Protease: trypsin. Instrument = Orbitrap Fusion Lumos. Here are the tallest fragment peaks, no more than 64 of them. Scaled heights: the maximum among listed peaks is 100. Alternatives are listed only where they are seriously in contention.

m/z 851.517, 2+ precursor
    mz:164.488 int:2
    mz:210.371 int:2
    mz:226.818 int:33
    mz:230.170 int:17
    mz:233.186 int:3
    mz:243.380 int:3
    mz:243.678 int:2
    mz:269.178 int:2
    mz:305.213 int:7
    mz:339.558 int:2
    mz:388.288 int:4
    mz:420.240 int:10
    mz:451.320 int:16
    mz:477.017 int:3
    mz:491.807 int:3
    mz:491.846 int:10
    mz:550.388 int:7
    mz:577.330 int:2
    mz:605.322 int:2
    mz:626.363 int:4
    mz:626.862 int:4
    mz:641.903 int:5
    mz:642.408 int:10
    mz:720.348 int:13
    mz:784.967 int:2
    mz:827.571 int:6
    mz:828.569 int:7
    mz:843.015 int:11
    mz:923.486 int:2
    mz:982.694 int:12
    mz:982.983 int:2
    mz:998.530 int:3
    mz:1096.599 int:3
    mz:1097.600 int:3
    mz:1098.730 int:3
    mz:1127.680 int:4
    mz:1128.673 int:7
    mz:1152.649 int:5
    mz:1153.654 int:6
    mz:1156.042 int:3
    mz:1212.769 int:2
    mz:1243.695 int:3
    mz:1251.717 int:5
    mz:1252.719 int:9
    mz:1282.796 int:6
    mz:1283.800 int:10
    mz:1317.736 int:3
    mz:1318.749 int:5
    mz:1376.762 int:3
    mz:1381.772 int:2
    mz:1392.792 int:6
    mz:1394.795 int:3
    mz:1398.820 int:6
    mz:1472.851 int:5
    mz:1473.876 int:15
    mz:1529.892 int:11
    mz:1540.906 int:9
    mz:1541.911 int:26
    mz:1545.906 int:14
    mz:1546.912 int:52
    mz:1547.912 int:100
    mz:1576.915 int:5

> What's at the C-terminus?
It is lysine (K).

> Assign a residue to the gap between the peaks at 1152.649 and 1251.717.
gap=99.068; residue=valine (V); residue mass=99.068

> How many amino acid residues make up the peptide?
7 residues long.

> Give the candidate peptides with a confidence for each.
[+304.2071]-DANDK[+304.2071]VK[+304.2071]
Est. probability: 98%

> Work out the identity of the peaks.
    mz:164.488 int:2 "unknown"
    mz:210.371 int:2 "unknown"
    mz:226.818 int:33 "unknown"
    mz:230.170 int:17 "unknown"
    mz:233.186 int:3 "unknown"
    mz:243.380 int:3 "unknown"
    mz:243.678 int:2 "unknown"
    mz:269.178 int:2 "unknown"
    mz:305.213 int:7 "tag ion"
    mz:339.558 int:2 "unknown"
    mz:388.288 int:4 "unknown"
    mz:420.240 int:10 "b1"
    mz:451.320 int:16 "y1"
    mz:477.017 int:3 "unknown"
    mz:491.807 int:3 "unknown"
    mz:491.846 int:10 "unknown"
    mz:550.388 int:7 "y2"
    mz:577.330 int:2 "a3"
    mz:605.322 int:2 "b3"
    mz:626.363 int:4 "b6 2+"
    mz:626.862 int:4 "b6 2+ isotope"
    mz:641.903 int:5 "y6 2+"
    mz:642.408 int:10 "unknown"
    mz:720.348 int:13 "b4"
    mz:784.967 int:2 "unknown"
    mz:827.571 int:6 "unknown"
    mz:828.569 int:7 "unknown"
    mz:843.015 int:11 "unknown"
    mz:923.486 int:2 "unknown"
    mz:982.694 int:12 "y3"
    mz:982.983 int:2 "unknown"
    mz:998.530 int:3 "unknown"
    mz:1096.599 int:3 "unknown"
    mz:1097.600 int:3 "unknown"
    mz:1098.730 int:3 "unknown"
    mz:1127.680 int:4 "unknown"
    mz:1128.673 int:7 "unknown"
    mz:1152.649 int:5 "b5"
    mz:1153.654 int:6 "b5 isotope"
    mz:1156.042 int:3 "unknown"
    mz:1212.769 int:2 "unknown"
    mz:1243.695 int:3 "unknown"
    mz:1251.717 int:5 "b6"
    mz:1252.719 int:9 "unknown"
    mz:1282.796 int:6 "y6"
    mz:1283.800 int:10 "y6 isotope"
    mz:1317.736 int:3 "unknown"
    mz:1318.749 int:5 "unknown"
    mz:1376.762 int:3 "unknown"
    mz:1381.772 int:2 "unknown"
    mz:1392.792 int:6 "unknown"
    mz:1394.795 int:3 "unknown"
    mz:1398.820 int:6 "unknown"
    mz:1472.851 int:5 "unknown"
    mz:1473.876 int:15 "unknown"
    mz:1529.892 int:11 "unknown"
    mz:1540.906 int:9 "unknown"
    mz:1541.911 int:26 "unknown"
    mz:1545.906 int:14 "unknown"
    mz:1546.912 int:52 "unknown"
    mz:1547.912 int:100 "unknown"
    mz:1576.915 int:5 "unknown"